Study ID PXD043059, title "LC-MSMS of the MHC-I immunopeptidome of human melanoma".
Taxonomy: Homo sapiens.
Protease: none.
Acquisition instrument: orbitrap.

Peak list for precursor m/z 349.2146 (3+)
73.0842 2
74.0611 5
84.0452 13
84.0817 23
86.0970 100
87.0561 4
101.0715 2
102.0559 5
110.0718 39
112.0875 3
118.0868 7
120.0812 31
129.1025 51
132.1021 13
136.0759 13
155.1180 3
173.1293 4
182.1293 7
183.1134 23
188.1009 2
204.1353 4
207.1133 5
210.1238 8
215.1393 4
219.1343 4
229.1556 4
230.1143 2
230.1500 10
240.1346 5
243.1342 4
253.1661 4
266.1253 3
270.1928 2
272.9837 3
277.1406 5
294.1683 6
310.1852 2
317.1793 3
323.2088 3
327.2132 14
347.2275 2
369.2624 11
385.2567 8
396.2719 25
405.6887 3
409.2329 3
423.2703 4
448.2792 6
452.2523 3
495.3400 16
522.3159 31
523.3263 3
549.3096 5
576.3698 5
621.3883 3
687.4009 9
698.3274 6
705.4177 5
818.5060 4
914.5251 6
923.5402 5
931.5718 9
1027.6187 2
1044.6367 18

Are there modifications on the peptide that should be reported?
No, nothing to report.

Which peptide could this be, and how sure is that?
QVIEKTKSL, near certain, 99%

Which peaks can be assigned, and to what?
ion	m/z
imm. T	74.0611
imm. E-H2O	84.0452
imm. K-NH3	84.0817
imm. L/I	86.0970
a_1	101.0715
imm. E	102.0559
y_1	132.1021
b_2-H2O	210.1238
y_2	219.1343
b_3-H2O	323.2088
y_3	347.2275
y_4	448.2792
b_4-H2O	452.2523
y_5	576.3698
y_6-H2O	687.4009
y_6	705.4177
y_7	818.5060
b_8	914.5251

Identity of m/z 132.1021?
That's y_1 at m/z 132.1021, in other words the last residue (L), charge 1+.

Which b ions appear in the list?
b8.